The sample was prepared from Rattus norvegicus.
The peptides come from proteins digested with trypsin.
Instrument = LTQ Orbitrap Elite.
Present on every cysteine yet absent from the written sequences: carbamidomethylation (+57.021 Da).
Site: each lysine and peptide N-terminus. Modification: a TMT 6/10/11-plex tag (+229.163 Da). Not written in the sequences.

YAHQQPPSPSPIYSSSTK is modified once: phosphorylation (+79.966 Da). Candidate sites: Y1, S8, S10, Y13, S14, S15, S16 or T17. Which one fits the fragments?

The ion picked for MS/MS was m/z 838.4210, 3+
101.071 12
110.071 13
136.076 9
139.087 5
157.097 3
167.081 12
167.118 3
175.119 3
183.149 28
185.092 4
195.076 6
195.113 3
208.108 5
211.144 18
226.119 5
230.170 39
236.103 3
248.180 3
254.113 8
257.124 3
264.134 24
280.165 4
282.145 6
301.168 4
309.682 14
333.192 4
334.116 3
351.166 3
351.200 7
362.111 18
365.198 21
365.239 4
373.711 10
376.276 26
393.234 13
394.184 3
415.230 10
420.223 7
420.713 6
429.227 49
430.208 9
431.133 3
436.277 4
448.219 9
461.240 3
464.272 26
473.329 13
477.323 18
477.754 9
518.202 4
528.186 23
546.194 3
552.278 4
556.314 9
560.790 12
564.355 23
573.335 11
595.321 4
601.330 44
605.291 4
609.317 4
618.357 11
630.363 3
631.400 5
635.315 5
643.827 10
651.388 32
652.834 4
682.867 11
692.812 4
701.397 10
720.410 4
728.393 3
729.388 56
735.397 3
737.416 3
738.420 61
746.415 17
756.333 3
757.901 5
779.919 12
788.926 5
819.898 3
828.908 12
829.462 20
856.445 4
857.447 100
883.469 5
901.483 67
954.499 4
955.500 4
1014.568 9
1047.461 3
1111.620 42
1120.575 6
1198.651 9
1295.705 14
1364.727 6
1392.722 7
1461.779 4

The answer is S8, corresponding to YAHQQPPS[Phospho]PSPIYSSSTK. The evidence from y9 at 1198.651 and y10 at 1295.705 fits S8 and not S10. Agreement with y6 at 901.483, y8 at 1111.620 and y10 at 1295.705 is found for S8 but not for Y13. The site that agrees with y5 at 738.420, y6 at 901.483 and y8 at 1111.620 is S8 and not S14.

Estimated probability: 99%
Explained peaks:
y1	376.276
y2	477.323
y3	564.355
y4	651.388
y5	738.420
y6	901.483
y7	1014.568
y8	1111.620
y8++	556.314
y9	1198.651
y10	1295.705
y13++	828.908
b1	393.234
b2	464.272
b3	601.330
b3++	301.168
b4	729.388
b4++	365.198
b5	857.447
b5++	429.227
b6	954.499
b6++	477.754
y5-H2O	720.410
y6-H2O	883.469
y11-H3PO4	1364.727
y11-H3PO4++	682.867
y12-H3PO4	1461.779
y13-H3PO4++	779.919
y13-H2O++	819.898
b5-H2O++	420.223
b5-NH3++	420.713
b8-H3PO4	1120.575
b8-H3PO4++	560.790
b9-H3PO4++	609.317
b10-H3PO4++	652.834
b10-H2O++	692.812
b12-H3PO4++	757.901
a1	365.239
a2	436.277
a3	573.335
a4	701.397
internal PS-CO	157.097
internal PS-H2O	167.081
internal PP-CO	167.118
internal PI-CO	183.149
internal PS	185.092
internal PP	195.113
internal PI	211.144
internal QP	226.119
internal QQ	257.124
internal PSP-H2O	264.134
internal PSP	282.145
internal PPS[Phospho]	362.111
internal HQQ	394.184
internal SPIY	461.240
internal PPS[Phospho]PS	546.194
imm. Q	101.071
imm. H	110.071
imm. Y	136.076
tag ion	230.170
b6 13C	955.500